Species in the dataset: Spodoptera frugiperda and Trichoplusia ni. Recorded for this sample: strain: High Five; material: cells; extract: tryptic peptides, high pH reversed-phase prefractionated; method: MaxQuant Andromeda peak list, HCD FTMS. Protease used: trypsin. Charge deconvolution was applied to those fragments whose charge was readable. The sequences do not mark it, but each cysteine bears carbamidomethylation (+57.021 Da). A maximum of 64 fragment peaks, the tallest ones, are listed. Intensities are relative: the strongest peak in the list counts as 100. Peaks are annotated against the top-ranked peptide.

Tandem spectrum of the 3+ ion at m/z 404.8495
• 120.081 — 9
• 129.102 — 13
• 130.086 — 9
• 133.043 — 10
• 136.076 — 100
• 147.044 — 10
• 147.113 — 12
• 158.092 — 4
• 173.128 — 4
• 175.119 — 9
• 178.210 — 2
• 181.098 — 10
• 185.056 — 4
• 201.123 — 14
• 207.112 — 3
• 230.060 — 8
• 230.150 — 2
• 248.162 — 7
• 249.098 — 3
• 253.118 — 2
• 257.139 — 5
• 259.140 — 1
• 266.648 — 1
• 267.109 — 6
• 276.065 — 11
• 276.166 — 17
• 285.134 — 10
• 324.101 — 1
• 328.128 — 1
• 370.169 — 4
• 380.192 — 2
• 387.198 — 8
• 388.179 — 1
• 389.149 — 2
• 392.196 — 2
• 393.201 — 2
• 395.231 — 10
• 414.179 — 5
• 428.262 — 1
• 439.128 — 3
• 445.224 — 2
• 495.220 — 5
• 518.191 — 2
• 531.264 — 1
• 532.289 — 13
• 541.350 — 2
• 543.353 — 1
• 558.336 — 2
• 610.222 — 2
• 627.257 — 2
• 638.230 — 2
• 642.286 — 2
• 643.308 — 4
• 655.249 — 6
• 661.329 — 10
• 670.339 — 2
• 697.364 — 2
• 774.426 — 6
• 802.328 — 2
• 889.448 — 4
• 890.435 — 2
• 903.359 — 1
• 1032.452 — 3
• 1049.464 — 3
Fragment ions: 147.113 [y1] | 248.162 [y2] | 395.231 [y3] | 532.289 [y4] | 266.648 [y4 2+] | 661.329 [y5] | 889.448 [y7] | 445.224 [y7 2+] | 1049.464 [y8] | 324.101 [b2] | 439.128 [b3] | 129.102 [y1-H2O] | 130.086 [y1-NH3] | 230.150 [y2-H2O] | 1032.452 [y8-NH3] | 249.098 [EH-H2O internal] | 257.139 [HF-CO internal] | 267.109 [EH internal] | 276.065 [CD internal] | 285.134 [HF internal] | 380.192 [LEH internal] | 389.149 [CDL internal] | 414.179 [EHF internal] | 495.220 [DLEH internal] | 518.191 [CDLE internal] | 120.081 [imm. F] | 133.043 [imm. C(cam)] | 136.076 [imm. Y]
Best match: YCDLEHFTK - 0.99
Mods: only the fixed ones
Explained intensity: 65%
Precursor neutral mass: 1211.527 Da